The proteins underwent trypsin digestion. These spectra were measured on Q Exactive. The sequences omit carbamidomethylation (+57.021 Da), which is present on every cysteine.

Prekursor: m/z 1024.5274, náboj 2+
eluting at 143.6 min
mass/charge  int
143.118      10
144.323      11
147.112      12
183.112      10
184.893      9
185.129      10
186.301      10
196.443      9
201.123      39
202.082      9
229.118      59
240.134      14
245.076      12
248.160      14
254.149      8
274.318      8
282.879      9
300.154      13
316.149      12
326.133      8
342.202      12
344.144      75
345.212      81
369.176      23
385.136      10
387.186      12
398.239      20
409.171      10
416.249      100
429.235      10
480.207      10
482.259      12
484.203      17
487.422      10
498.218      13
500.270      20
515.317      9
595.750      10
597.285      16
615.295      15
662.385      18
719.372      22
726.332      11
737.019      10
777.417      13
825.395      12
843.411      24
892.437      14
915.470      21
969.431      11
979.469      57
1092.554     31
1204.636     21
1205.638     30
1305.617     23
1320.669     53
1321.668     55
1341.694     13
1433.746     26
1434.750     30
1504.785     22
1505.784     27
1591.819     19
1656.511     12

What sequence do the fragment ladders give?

At charge 2+, a precursor m/z of 1024.5274 gives a neutral mass of 2047.040 Da.

y ladder (C-terminus first), start = water + proton (19.018):
y1 147.112: +128.094 = K
y2 248.160: +101.048 = T
y3 345.212: +97.052 = P
y4 416.249: +71.037 = A
y5 515.317: +99.068 = V
y6 662.385: +147.068 = F
y7 777.417: +115.032 = D
y8 892.437: +115.020 = D
y9 979.469: +87.032 = S
y10 1092.554: +113.085 = L/I
y11 1205.638: +113.084 = L/I
y12 1320.669: +115.031 = D
y13 1433.746: +113.077 = L/I
y14 1504.785: +71.039 = A
y15 1591.819: +87.034 = S
From the last y ion to the whole peptide (MH+): 456.23 = an unassigned stretch

b-ion ladder, read starting at the N-terminus, from a single proton (1.007):
b2 229.118: +228.111 = possibly D + L/I, or E + V, or M + P (order not shown)
b3 344.144: +115.026 = D
b(n) 615.295: +271.151 = an unassigned stretch
b(n) 843.411: +228.116 = possibly D + L/I, or E + V (order not shown)

b 344.144 plus y 1591.819 differs from the neutral mass plus two protons by 113.09 = L/I

These singly charged ions give only part of the sequence: <gap 228.111>DLSALDLLSDDFVAPTK. Leu and Ile weigh the same, so both are written L.

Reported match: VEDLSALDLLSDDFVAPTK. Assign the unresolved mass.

228.111: VE, 228.111 by calculation
The whole peptide comes to 2047.036 Da, against 2047.040 measured.

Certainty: 0.99
Interpreted peaks: y1 at 147.112, int. AL at 185.129, a2 at 201.123, b2 at 229.118, int. ED at 245.076, y2 at 248.160, int. ALD at 300.154, a3 at 316.149, b3-H2O at 326.133, int. LDL at 342.202, b3 at 344.144, y3 at 345.212, int. DLSA at 387.186, y4-H2O at 398.239, y4 at 416.249, int. DLLS at 429.235, y5 at 515.317, b6-H2O at 597.285, b6 at 615.295, y6 at 662.385, y7 at 777.417, b8-H2O at 825.395, b8 at 843.411, y8 at 892.437, y9 at 979.469, y10 at 1092.554, y11 at 1205.638, y12 at 1320.669, y12 isotope at 1321.668, y13 at 1433.746, y13 isotope at 1434.750, y14 at 1504.785, y14 isotope at 1505.784, y15 at 1591.819